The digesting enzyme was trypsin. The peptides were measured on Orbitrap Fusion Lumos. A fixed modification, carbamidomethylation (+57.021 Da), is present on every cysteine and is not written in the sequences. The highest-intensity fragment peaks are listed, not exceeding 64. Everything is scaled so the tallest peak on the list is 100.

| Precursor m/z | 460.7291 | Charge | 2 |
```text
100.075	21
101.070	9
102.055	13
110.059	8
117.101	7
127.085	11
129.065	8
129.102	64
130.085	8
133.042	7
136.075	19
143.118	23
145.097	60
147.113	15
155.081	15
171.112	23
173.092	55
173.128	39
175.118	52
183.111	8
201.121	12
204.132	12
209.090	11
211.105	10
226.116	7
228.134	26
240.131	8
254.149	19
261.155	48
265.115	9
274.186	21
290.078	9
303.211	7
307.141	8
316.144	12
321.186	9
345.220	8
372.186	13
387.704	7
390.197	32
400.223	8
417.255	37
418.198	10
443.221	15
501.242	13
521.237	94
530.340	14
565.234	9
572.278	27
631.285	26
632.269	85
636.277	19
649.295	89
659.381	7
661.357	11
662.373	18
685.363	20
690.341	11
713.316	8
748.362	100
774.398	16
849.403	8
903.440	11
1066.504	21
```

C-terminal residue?
Lysine, written K.

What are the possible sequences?
ATVQMEGGK
Reliability: secure
Also possible: none

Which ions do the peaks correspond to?
147.11 -> y1, 204.13 -> y2, 261.16 -> y3, 390.20 -> y4, 521.24 -> y5, 649.30 -> y6, 748.36 -> y7, 849.40 -> y8, 173.09 -> b2, 400.22 -> b4, 129.10 -> y1-H2O, 130.09 -> y1-NH3, 372.19 -> y4-H2O, 631.29 -> y6-H2O, 632.27 -> y6-NH3, 316.14 -> y6-H2O^2+, 155.08 -> b2-H2O, 254.15 -> b3-H2O, 145.10 -> a2, 173.13 -> int TV-CO, 183.11 -> int TV-H2O, 201.12 -> int TV, 228.13 -> int VQ, 101.07 -> Imm-Q, 102.06 -> Imm-E

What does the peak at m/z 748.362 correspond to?
Peak at m/z 748.362, assigned y7: the last 7 residues (VQMEGGK), charge 1+.

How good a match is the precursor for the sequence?
The deviation from the calculated m/z of 460.7289 is +0.4 ppm.

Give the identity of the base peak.
It is y7 at m/z 748.362: the last 7 residues (VQMEGGK), charge 1+.

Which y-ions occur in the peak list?
y1, y2, y3, y4, y5, y6, y7 and y8.